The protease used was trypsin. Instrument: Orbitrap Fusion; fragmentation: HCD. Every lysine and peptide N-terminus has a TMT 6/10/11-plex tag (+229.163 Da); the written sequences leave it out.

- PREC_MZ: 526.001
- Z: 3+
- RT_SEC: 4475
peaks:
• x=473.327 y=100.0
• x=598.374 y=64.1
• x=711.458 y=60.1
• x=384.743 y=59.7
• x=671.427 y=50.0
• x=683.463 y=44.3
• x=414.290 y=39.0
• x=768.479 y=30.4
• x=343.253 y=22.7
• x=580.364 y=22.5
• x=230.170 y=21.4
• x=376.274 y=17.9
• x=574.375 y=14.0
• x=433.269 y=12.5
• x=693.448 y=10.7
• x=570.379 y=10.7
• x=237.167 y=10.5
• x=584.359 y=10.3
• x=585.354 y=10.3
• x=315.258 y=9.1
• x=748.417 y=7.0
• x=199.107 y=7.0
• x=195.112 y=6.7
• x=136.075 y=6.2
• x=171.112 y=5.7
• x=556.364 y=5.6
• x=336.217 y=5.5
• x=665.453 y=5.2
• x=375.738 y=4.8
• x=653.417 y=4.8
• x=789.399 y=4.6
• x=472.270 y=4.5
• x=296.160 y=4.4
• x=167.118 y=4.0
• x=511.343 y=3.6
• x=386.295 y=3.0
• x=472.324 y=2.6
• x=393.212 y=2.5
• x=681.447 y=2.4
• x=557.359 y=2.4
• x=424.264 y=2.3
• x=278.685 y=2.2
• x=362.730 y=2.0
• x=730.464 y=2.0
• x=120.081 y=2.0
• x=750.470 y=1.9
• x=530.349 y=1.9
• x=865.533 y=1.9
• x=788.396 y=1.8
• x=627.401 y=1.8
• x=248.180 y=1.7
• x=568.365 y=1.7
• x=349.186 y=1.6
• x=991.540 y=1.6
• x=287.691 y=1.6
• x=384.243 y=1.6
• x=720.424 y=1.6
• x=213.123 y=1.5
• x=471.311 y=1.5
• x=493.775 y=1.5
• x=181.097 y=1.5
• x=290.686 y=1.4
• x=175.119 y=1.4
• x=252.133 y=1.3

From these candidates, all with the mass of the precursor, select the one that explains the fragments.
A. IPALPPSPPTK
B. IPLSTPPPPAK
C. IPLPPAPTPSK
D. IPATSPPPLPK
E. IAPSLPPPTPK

E
Count of matched b and y ions: 7 for A, 2 for B, 2 for C, 6 for D and 16 for E.

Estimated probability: 0.99
Interpreted peaks:
ion	m/z
internal PP-CO	167.118
internal PT-CO	171.112
internal PT-H2O	181.097
internal PP	195.112
internal PT	199.107
intact tag	230.170
y2++	237.167
y3-H2O++	278.685
y3++	287.691
internal PPT	296.160
a1+	315.258
y4++	336.217
b1+	343.253
y5-H2O++	375.738
y1+	376.274
y5++	384.743
a2+	386.295
internal PPPT	393.212
b2+	414.290
y6-H2O++	424.264
y6++	433.269
y2+	473.327
b3+	511.343
y3-H2O+	556.364
a4+	570.379
y3+	574.375
b4-H2O+	580.364
b4+	598.374
y4-H2O+	653.417
y4+	671.427
a5+	683.463
b5-H2O+	693.448
b5+	711.458
y5-H2O+	750.470
y5+	768.479
y6+	865.533